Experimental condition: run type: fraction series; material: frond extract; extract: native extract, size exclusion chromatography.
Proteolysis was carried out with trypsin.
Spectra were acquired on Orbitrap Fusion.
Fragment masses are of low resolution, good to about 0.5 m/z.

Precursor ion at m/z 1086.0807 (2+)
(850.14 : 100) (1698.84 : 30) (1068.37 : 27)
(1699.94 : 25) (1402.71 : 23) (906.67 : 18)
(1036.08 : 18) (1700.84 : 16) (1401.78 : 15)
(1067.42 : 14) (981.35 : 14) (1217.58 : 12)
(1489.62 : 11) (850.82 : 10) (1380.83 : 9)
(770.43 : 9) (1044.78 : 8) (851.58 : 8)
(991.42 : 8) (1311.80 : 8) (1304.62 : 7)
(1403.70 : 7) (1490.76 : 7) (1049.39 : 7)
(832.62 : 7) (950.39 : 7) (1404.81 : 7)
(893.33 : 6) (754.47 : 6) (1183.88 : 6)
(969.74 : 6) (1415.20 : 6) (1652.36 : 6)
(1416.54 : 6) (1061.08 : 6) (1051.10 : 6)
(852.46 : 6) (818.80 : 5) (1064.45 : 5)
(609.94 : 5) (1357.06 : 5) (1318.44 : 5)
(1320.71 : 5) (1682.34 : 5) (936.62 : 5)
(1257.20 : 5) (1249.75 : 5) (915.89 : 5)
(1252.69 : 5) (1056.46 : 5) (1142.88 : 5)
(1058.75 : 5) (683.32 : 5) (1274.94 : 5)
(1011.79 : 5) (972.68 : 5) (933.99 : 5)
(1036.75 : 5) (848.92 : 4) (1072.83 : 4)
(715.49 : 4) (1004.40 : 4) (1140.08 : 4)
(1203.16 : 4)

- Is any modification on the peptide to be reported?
  None to report.

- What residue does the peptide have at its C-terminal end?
  Arginine, i.e. R.

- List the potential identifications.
    DMIIPLSPSPAVVLQSQGYR 99%

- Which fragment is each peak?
  b6+ (683.32), b7+ (770.43), y16++ (850.14), y17++ (906.67), b9-H2O+ (936.62), y8+ (950.39), y9+ (1049.39), y11+ (1217.58), y12+ (1304.62), b13+ (1320.71), y13+ (1401.78), y16+ (1698.84), y16+ 13C (1699.94)

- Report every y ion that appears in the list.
  y8, y9, y11, y12, y13, y16 and y17.

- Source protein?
  ATP-dependent Clp protease proteolytic subunit (KP509_39G020800, A0A8T2PZ93), residues 273 to 292.

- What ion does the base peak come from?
  You are looking at y16++ at m/z 850.14, which corresponds to the last 16 residues (PLSPSPAVVLQSQGYR), charge 2+.